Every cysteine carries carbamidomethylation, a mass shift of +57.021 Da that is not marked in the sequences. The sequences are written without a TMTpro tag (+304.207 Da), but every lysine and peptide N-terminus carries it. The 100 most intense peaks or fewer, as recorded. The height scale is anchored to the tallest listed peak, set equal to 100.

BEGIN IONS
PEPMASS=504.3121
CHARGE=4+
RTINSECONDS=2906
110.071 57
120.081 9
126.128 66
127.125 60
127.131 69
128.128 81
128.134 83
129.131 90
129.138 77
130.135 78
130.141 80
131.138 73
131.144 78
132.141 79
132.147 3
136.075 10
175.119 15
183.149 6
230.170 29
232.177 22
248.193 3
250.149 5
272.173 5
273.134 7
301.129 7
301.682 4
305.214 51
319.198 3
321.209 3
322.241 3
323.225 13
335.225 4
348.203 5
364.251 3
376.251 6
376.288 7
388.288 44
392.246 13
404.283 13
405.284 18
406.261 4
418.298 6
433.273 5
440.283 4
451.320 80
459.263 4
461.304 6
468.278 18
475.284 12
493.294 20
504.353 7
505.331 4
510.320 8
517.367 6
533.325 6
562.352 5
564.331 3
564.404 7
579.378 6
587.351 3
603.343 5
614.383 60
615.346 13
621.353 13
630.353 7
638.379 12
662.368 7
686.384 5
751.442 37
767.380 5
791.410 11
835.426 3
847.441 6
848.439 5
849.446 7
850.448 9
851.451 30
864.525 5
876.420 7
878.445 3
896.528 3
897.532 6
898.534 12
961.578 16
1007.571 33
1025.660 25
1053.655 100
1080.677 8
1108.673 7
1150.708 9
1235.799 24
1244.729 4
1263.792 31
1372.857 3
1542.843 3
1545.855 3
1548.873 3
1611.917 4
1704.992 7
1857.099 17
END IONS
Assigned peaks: 451.320 = y_1, 614.383 = y_2, 751.442 = y_3, 864.525 = y_4, 961.578 = y_5, 392.246 = b_1, 493.294 = b_2, 621.353 = b_3, 1053.655 = b_4, 1150.708 = b_5, 1263.792 = b_6, 475.284 = b_2-H2O, 603.343 = b_3-H2O, 364.251 = a_1, 1025.660 = a_4, 1235.799 = a_6, 273.134 = internal-HY-CO, 301.129 = internal-HY, 348.203 = internal-PLH, 110.071 = H immonium, 136.075 = Y immonium, 305.214 = intact tag, 126.128 = tag reporter, 127.125 = tag reporter, 127.131 = tag reporter, 128.128 = tag reporter, 128.134 = tag reporter, 129.131 = tag reporter, 129.138 = tag reporter, 130.135 = tag reporter, 130.141 = tag reporter, 131.138 = tag reporter, 131.144 = tag reporter, 132.141 = tag reporter, 132.147 = tag reporter
Likeliest peptide: STQKPLHYK
Probability correct: 99%
PTMs: only the fixed ones
Calculated mass: 2013.2193 Da
Matched intensity: 73%
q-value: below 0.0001
Protein match: Peptidyl-prolyl cis-trans isomerase G (Ppig, A2AR02)
Protein's organism: Mus musculus

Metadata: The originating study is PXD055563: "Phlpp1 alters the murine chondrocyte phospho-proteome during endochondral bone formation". The sample comes from Mus musculus. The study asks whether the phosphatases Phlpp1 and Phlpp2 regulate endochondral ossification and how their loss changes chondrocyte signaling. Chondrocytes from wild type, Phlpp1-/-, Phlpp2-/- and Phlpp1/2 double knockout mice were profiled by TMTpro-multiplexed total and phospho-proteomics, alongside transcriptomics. Conditions of this sample: material: chondrocytes; extract: total protein (unenriched); fraction: 06. The peptides result from digestion with trypsin. Data acquired on Orbitrap Fusion Lumos.